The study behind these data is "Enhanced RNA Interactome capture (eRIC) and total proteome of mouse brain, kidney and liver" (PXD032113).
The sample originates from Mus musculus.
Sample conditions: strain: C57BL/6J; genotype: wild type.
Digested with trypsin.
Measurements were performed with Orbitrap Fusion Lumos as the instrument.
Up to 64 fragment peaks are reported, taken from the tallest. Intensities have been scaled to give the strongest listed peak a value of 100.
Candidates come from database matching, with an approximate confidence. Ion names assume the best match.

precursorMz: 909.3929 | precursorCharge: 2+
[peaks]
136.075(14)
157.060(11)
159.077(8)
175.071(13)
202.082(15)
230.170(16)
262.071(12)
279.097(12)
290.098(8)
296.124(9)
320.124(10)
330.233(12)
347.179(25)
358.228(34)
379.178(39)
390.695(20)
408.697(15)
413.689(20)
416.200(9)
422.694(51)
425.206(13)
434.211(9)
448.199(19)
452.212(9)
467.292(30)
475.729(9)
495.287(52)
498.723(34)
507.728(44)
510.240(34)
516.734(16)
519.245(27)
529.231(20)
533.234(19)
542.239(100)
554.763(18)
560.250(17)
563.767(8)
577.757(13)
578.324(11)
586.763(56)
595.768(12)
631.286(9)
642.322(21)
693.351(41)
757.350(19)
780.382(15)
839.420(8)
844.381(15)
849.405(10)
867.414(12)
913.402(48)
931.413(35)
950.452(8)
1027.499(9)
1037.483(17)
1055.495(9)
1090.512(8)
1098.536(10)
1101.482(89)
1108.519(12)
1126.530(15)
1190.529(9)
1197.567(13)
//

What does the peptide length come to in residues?
Residue count: 15.

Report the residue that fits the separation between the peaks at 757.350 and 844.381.
Between the peaks lies a gap of 87.031, matching serine (S), for which the residue mass is 87.032.

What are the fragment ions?
| m/z | ion |
|---|---|
| 1101.482 | b8-H2O |
| 586.763 | b9-H2O++ |
| 495.287 | b2 |
| 913.402 | b6-H2O |
| 507.728 | b7-H2O++ |
| 693.351 | b4-CH4SO |
| 931.413 | b6 |
| 358.228 | b1 |
| 467.292 | a2 |
| 642.322 | b3 |
| 757.350 | b4 |
| 560.250 | b8++ |
| 230.170 | cleaved tag |
| 516.734 | b7++ |
| 844.381 | b5 |
| 1126.530 | b9-CH4SO |
| 202.082 | int(SN) |
| 780.382 | b5-CH4SO |
| 136.075 | Y immonium |
| 175.071 | int(SS) |
| 1197.567 | b10-CH4SO |
| 279.097 | y2-NH3 |
| 595.768 | b9++ |
| 867.414 | b6-CH4SO |
| 330.233 | a1 |
| 578.324 | b3-CH4SO |
| 157.060 | int(SS-H2O) |
| 631.286 | b10++ |
| 296.124 | y2 |
| 1190.529 | b9 |
| 1055.495 | b8-CH4SO |
| 159.077 | int(SA) |
| 290.098 | int(DSS) |

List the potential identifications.
1) (+229.16)-QHM(+15.99)DSSTSAASSSNY | 0.99

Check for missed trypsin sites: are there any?
Zero missed sites.

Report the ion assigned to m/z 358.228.
The signal at m/z 358.228 is annotated b1: the first residue (Q), charge 1+.

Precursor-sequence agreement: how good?
Referenced to the computed m/z of 909.3941, the error is -1.3 ppm.